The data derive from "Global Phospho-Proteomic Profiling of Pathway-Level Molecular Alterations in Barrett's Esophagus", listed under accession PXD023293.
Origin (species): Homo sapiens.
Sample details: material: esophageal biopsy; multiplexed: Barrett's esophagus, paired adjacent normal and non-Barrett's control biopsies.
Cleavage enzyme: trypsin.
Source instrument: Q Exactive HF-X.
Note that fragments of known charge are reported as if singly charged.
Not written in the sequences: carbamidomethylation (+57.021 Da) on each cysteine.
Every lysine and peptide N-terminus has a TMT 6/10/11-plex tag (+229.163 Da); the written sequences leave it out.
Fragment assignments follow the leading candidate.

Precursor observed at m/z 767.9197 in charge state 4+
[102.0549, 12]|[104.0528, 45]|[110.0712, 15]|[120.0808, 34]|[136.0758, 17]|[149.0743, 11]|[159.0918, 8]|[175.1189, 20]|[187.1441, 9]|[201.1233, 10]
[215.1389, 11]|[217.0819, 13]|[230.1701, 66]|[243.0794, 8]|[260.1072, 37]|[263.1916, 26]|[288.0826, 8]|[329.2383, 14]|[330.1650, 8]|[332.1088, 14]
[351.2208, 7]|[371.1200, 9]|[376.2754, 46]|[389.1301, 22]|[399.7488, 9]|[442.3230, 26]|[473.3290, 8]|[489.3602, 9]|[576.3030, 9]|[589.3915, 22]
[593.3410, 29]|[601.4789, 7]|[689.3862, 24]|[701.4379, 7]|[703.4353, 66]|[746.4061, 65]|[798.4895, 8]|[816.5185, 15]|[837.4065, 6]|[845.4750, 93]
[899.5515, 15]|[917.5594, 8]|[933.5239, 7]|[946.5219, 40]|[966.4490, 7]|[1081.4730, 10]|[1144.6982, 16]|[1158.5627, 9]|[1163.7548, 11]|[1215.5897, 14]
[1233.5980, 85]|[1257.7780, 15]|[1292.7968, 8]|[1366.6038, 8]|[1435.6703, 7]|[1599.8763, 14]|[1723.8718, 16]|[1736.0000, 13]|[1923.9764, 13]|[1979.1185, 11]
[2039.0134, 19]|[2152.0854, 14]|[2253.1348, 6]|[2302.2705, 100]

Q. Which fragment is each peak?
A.
mz,ion
703.4353,b4
230.1701,intact tag
120.0808,imm(F)
593.3410,y5
442.3230,b2
589.3915,b3
175.1189,y1
2039.0134,y16
136.0758,imm(Y)
1723.8718,y13
816.5185,b5
899.5515,b6-H2O
2152.0854,y17
329.2383,b1
1923.9764,y15
102.0549,imm(E)
1081.4730,y9
576.3030,y5-NH3
330.1650,int TLD
917.5594,b6
1366.6038,y12
966.4490,y8
837.4065,y7
2253.1348,y18

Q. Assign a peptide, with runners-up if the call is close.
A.
1. VLFNITLDSIKGEVDEEDAALYR, probability 0.99

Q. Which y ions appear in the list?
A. y1, y5, y7, y8, y9, y12, y13, y15, y16, y17 and y18.

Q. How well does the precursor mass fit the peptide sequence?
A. m/z (calc) = 767.9194; error = +0.4 ppm.

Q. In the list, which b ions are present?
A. b1, b2, b3, b4, b5 and b6.